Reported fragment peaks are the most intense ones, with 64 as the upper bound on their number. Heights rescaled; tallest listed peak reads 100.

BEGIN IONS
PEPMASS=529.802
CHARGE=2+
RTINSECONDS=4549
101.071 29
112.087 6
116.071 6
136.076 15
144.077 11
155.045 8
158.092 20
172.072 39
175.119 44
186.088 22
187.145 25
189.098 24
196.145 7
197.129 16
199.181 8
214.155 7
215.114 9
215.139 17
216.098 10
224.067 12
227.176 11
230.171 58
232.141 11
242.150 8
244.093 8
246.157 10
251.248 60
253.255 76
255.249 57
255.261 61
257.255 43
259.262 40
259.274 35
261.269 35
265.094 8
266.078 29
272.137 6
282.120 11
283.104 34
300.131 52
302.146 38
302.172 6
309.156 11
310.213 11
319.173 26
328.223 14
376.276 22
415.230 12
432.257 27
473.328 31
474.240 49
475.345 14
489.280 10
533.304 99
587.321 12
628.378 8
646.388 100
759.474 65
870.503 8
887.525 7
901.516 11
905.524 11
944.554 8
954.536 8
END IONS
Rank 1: NGQLITISGR - 0.99
Modified residues: none | Elemental formula: C44H79N15O15 | Monoisotopic mass: 1057.5880 Da | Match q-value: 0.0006 | Organism: Mytilus galloprovincialis
Assignments: 646.388 -> y6; 533.304 -> y5; 759.474 -> y7; 300.131 -> b3; 175.119 -> y1; 172.072 -> b2; 302.146 -> y3-NH3; 283.104 -> b3-NH3; 101.071 -> immonium Q; 432.257 -> y4; 319.173 -> y3; 187.145 -> int IT-CO; 186.088 -> int GQ; 158.092 -> y1-NH3; 215.139 -> int IT; 197.129 -> int IT-H2O; 328.223 -> int LIT; 415.230 -> y4-NH3; 144.077 -> a2; 227.176 -> int LI; 310.213 -> int LIT-H2O; 232.141 -> y2; 282.120 -> b3-H2O; 215.114 -> y2-NH3; 628.378 -> y6-H2O; 199.181 -> int LI-CO; 155.045 -> b2-NH3; 870.503 -> y8-NH3; 242.150 -> int QL; 944.554 -> y9; 214.155 -> int QL-CO; 887.525 -> y8; 302.172 -> int TIS; 272.137 -> a3; 112.087 -> immonium R-NH3

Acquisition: Sample origin: Mytilus galloprovincialis. Experimental condition: material: oocytes; multiplexed conditions: seawater control, DMSO 1.5 M, ethylene glycol 1.5 M, each cryoprotectant with flash freezing or monitored slow freezing; fraction: 2. Enzyme used for proteolysis: trypsin. Run on LTQ Orbitrap Elite.